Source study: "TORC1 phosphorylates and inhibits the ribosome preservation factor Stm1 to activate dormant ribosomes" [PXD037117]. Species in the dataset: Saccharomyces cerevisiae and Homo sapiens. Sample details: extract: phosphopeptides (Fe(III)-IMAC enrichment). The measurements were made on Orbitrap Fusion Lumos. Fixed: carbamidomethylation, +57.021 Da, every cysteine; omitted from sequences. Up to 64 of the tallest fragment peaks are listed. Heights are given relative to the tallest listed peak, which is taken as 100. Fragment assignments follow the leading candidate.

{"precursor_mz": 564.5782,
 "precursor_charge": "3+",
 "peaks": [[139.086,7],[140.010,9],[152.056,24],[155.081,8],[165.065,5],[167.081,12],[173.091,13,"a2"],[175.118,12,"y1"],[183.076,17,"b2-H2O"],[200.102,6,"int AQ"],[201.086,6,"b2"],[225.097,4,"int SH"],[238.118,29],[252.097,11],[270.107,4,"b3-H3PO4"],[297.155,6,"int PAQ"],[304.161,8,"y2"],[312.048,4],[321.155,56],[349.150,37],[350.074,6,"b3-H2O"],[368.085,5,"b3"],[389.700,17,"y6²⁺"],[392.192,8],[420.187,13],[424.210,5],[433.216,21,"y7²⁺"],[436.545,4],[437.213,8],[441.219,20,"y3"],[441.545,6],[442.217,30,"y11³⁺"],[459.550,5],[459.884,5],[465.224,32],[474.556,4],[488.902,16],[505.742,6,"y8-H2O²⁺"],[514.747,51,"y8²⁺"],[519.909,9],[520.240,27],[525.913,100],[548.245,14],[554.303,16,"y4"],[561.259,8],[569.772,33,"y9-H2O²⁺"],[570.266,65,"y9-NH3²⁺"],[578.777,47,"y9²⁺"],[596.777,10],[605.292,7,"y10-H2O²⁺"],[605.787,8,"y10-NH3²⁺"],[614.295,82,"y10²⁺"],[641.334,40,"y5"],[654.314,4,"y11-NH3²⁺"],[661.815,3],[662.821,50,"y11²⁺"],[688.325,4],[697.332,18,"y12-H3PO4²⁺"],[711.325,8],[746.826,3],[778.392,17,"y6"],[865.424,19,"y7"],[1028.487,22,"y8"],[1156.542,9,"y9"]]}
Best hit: EAS(ph)PAQYSHSLHER 99%
Modifications: phosphorylation on S3 | Formula: C68H103N22O27P | Calculated monoisotopic mass: 1690.7101 Da | Precursor mass error: +1.6 ppm | Bonds covered: 12 of 13 | Observed mass: 1690.713 Da